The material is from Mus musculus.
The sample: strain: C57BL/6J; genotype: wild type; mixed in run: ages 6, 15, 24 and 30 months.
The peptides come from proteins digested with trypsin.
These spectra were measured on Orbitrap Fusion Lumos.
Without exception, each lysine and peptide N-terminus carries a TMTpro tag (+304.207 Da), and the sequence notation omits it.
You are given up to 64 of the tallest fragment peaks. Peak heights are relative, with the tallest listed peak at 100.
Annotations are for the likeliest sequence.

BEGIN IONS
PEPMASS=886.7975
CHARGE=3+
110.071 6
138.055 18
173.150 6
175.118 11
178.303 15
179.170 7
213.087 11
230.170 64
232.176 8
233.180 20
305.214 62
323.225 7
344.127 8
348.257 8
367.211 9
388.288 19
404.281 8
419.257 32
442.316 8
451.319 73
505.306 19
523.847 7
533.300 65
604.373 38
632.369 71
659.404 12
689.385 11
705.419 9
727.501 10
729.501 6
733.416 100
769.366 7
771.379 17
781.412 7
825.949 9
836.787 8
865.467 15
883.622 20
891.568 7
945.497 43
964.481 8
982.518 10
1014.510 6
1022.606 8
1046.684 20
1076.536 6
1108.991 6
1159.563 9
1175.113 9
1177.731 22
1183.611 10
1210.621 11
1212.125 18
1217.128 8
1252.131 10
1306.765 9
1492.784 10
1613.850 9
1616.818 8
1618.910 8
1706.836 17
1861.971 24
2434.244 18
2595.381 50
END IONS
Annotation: 213.087 int. PD, 305.214 intact tag, 344.127 int. PDM, 419.257 b1, 442.316 y2 2+, 451.319 y1, 505.306 a2, 523.847 y3 2+, 533.300 b2, 604.373 a3, 632.369 b3, 705.419 a4, 733.416 b4, 865.467 precursor-CH4SO 3+, 883.622 y2, 945.497 b6, 1046.684 y3, 1076.536 b7, 1177.731 y4, 1306.765 y5, 1861.971 y10-CH4SO
Ranked matches: {"NNVTPDMM[+15.9949]EEMYKK": "95%", "NNVTPDM[+15.9949]MEEMYKK": "5%"}
Modified residues: oxidation on M8
Formula: C96[13C]21H191N21[15N]6O35S3
Calculated mass: 2657.3685 Da
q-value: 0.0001
Protein match: Large ribosomal subunit protein uL18 (Rpl5, P47962)
Protein's organism: Mus musculus
Precursor neutral mass: 2657.371 Da
Order not shown by the fragments: P5-D6, M8-E9